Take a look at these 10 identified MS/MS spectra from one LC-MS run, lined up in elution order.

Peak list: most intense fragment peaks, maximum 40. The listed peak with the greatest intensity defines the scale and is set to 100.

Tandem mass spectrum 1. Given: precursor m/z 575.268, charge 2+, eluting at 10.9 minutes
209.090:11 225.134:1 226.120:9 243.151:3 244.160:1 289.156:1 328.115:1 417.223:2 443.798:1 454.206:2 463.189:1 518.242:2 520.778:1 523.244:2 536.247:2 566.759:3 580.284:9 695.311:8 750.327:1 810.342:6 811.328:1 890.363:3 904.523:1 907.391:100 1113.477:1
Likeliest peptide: NKPDDYQGGR
How sure: high
Identified fragments:
- 225.134: b(2)-H2O
- 226.120: b(2)-NH3
- 328.115: internal-PDD
- 417.223: y(4)
- 454.206: y(8)²⁺
- 518.242: y(9)²⁺
- 566.759: p-NH3²⁺
- 580.284: y(5)
- 695.311: y(6)
- 810.342: y(7)
- 890.363: y(8)-NH3
- 907.391: y(8)

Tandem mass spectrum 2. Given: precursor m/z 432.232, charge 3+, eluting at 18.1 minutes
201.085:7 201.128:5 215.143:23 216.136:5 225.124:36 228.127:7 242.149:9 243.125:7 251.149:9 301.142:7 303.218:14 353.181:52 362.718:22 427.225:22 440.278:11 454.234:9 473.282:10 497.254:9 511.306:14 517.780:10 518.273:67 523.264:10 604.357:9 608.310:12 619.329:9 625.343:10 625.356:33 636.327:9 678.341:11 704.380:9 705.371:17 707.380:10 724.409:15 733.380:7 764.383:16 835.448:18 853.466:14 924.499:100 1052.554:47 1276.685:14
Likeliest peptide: ELQAEVNAHRK
How sure: high
Identified fragments:
- 215.143: a(2)
- 225.124: b(2)-H2O
- 242.149: internal-LQ
- 303.218: y(2)
- 353.181: b(3)-H2O
- 362.718: y(6)²⁺
- 440.278: y(3)
- 454.234: y(8)-NH3²⁺
- 511.306: y(4)
- 517.780: y(9)-H2O²⁺
- 518.273: y(9)-NH3²⁺
- 625.356: y(5)
- 724.409: y(6)
- 835.448: y(7)-H2O
- 853.466: y(7)
- 924.499: y(8)
- 1052.554: y(9)

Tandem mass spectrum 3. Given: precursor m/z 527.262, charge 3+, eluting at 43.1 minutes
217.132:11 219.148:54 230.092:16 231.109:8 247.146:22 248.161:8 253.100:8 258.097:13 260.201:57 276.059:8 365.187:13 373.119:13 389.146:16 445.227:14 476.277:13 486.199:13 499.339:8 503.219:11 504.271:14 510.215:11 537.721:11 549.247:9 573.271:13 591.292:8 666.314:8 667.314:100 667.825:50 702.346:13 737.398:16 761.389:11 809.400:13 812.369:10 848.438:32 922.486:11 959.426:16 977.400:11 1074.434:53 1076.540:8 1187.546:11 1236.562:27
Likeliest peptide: FVPC(+57.02)DISKEEDIK
How sure: high
Identified fragments:
- 219.148: a(2)
- 247.146: b(2)
- 260.201: y(2)
- 373.119: internal-PC(+57.02)D
- 486.199: internal-PC(+57.02)DI
- 504.271: y(4)
- 667.314: y(11)²⁺
- 848.438: y(7)
- 1076.540: y(9)
- 1187.546: b(10)-H2O
- 1236.562: y(10)

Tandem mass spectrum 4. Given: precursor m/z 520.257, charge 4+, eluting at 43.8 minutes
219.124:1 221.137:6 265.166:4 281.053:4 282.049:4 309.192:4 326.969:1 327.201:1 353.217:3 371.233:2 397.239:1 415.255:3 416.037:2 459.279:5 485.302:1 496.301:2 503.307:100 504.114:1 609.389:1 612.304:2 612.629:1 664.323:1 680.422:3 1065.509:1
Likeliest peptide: SGVTDHYALDDSHALHLAR
How sure: fairly high
Identified fragments:
- 496.301: y(4)
- 609.389: y(5)
- 612.304: y(16)³⁺
- 664.323: y(18)³⁺
- 680.422: y(6)

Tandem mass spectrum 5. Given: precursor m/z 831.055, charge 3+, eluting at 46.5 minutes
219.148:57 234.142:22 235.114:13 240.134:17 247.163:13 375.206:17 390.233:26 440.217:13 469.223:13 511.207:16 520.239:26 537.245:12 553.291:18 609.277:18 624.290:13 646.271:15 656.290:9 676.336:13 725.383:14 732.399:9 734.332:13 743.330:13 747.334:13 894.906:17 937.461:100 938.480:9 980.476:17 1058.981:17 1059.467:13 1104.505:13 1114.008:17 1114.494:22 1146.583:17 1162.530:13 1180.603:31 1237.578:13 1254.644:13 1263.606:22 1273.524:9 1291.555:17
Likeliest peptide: FVQEAQAGAHSQGGWPDTAYGVSK
How sure: fairly high
Identified fragments:
- 219.148: a(2)
- 234.142: y(2)
- 375.206: b(3)
- 390.233: y(4)
- 469.223: y(9)²⁺
- 520.239: b(10)²⁺
- 553.291: y(5)
- 725.383: y(7)
- 894.906: y(18)²⁺
- 937.461: y(9)
- 1058.981: y(21)²⁺
- 1114.008: y(22)-H2O²⁺
- 1114.494: y(22)-NH3²⁺
- 1162.530: y(11)-H2O
- 1237.578: y(12)

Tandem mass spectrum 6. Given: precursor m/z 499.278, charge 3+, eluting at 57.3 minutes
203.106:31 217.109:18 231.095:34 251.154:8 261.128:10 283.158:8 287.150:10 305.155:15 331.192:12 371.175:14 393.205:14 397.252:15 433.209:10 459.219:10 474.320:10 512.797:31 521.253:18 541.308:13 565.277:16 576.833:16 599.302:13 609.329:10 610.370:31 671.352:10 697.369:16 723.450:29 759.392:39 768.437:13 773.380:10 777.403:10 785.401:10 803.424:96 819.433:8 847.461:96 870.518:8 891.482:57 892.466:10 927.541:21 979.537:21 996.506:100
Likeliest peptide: TEIAGPGFINVHLK
How sure: high
Identified fragments:
- 203.106: a(2)
- 231.095: b(2)
- 397.252: y(3)
- 512.797: y(9)²⁺
- 541.308: y(10)²⁺
- 576.833: y(11)²⁺
- 610.370: y(5)
- 723.450: y(6)
- 773.380: b(8)
- 870.518: y(7)
- 927.541: y(8)

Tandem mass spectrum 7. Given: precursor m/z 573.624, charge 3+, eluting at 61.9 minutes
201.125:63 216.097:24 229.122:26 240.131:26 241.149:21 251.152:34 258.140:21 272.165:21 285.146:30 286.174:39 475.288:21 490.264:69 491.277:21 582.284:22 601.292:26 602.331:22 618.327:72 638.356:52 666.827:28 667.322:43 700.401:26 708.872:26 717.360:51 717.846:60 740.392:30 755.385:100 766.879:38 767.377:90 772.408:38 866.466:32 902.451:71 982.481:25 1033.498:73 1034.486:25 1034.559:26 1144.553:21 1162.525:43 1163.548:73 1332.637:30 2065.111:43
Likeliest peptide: SVVTGIEMFHQSLDR
How sure: high
Identified fragments:
- 286.174: b(3)
- 490.264: y(4)
- 601.292: y(5)-NH3
- 618.327: y(5)
- 666.827: y(11)²⁺
- 667.322: y(11)²⁺+i
- 717.360: y(12)²⁺
- 755.385: y(6)
- 766.879: y(13)²⁺
- 902.451: y(7)
- 1033.498: y(8)
- 1162.525: y(9)
- 1332.637: y(11)

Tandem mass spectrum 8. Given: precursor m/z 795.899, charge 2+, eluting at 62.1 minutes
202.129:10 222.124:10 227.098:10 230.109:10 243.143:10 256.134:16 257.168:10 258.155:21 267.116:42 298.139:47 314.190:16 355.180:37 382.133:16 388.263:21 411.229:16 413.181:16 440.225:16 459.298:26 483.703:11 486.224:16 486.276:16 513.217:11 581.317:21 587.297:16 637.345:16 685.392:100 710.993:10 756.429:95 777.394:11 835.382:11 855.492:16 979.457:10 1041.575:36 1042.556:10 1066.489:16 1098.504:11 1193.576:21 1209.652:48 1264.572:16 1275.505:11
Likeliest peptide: MYSPAWVAPEALQK
How sure: fairly high
Identified fragments:
- 267.116: a(2)
- 298.139: internal-APE
- 355.180: internal-PAW
- 459.298: y(4)
- 685.392: y(6)
- 756.429: y(7)
- 835.382: b(7)
- 855.492: y(8)
- 1041.575: y(9)
- 1209.652: y(11)

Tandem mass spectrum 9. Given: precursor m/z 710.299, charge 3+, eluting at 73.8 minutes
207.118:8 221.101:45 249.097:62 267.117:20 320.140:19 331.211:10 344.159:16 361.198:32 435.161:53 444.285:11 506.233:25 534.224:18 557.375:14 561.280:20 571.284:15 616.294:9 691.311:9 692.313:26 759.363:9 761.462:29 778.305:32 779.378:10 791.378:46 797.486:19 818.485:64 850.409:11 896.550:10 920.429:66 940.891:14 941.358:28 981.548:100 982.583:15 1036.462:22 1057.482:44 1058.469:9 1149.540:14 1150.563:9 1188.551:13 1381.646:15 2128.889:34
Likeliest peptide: (-17.03)-QHADVEDYMHEVMAEWR
How sure: high
Identified fragments:
- 221.101: a(2)
- 249.097: b(2)
- 320.140: b(3)
- 361.198: y(2)
- 435.161: b(4)
- 506.233: a(5)
- 534.224: b(5)
- 561.280: y(4)
- 692.313: y(5)
- 778.305: b(7)
- 791.378: y(6)
- 920.429: y(7)
- 940.891: y(15)²⁺
- 941.358: b(8)
- 1057.482: y(8)
- 1188.551: y(9)
- 2128.889: p

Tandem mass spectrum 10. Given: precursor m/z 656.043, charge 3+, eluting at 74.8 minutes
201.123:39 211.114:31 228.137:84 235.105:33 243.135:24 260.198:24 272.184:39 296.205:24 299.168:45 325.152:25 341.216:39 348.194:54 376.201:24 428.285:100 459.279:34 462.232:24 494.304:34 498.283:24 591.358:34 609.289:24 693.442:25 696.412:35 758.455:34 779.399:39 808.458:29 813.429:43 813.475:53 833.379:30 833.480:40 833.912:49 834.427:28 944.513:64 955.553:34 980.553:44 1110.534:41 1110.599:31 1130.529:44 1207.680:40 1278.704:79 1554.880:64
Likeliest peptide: LNLAYIANLFNKYPALK
How sure: high
Identified fragments:
- 228.137: b(2)
- 260.198: y(2)
- 299.168: internal-NLA
- 341.216: b(3)
- 428.285: y(4)
- 462.232: internal-NLAY
- 591.358: y(5)
- 696.412: y(12)²⁺
- 833.480: y(7)
- 980.553: y(8)
- 1207.680: y(10)
- 1278.704: y(11)
- 1554.880: y(13)

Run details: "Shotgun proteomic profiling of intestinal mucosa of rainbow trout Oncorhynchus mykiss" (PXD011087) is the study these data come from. The sample under study is from Oncorhynchus mykiss. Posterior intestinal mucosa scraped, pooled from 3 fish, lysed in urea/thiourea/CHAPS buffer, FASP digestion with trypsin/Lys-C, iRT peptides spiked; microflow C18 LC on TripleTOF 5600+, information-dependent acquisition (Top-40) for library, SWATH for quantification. Sample conditions: material: posterior intestinal mucosa; treatment: Yersinia ruckeri biotype 2 (A7959-11) bath exposure; time: 3 days post exposure; extract: FASP tryptic digest. Proteins were cut into peptides with trypsin. The data come from TripleTOF 5600.